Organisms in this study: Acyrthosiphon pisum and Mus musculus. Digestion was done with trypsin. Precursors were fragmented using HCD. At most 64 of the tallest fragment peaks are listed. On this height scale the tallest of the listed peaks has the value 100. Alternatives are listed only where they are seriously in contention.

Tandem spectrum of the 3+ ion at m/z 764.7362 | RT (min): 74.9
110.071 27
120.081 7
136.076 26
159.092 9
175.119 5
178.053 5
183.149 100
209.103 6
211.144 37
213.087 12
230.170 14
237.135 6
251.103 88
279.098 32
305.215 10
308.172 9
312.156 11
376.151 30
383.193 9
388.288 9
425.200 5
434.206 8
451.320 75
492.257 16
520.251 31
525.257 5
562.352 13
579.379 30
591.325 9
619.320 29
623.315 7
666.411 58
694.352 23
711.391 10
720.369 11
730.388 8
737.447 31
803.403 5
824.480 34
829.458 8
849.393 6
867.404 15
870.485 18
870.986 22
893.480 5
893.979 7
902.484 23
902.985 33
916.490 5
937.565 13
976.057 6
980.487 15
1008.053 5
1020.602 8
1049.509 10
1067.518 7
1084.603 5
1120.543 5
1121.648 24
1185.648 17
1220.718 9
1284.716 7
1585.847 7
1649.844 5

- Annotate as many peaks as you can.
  [(110.071, "imm. H"), (136.076, "imm. Y"), (183.149, "PL-CO internal"), (209.103, "AH internal"), (211.144, "PL internal"), (213.087, "PD internal"), (237.135, "HV internal"), (251.103, "a2"), (279.098, "b2"), (305.215, "tag ion"), (308.172, "VAH internal"), (312.156, "PDV internal"), (376.151, "b3"), (383.193, "PDVA internal"), (451.320, "y1"), (520.251, "PDVAH internal"), (562.352, "y2-NH3"), (579.379, "y2"), (619.320, "PDVAHV internal"), (666.411, "y3"), (711.391, "y10(2+)"), (737.447, "y4"), (824.480, "y5"), (870.485, "y14-CH4SO(2+)"), (870.986, "y14-CH4SO(2+) 13C"), (893.480, "y14-H2O(2+)"), (893.979, "y14-NH3(2+)"), (902.484, "y14(2+)"), (902.985, "y14(2+) 13C"), (937.565, "y6"), (1020.602, "y7-CH4SO"), (1084.603, "y7"), (1121.648, "y8-CH4SO"), (1185.648, "y8"), (1220.718, "y9-CH4SO"), (1284.716, "y9")]

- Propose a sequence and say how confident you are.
  DYPLPDVAHVTM[Oxidation]LSASQK[TMTpro]
Reliability: near certain

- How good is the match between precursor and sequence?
  Theoretical m/z = 764.7337, thus error = +3.3 ppm.

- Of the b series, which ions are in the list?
  b2 and b3.

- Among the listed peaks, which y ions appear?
  y1, y2, y3, y4, y5, y6, y7, y8, y9, y10 and y14.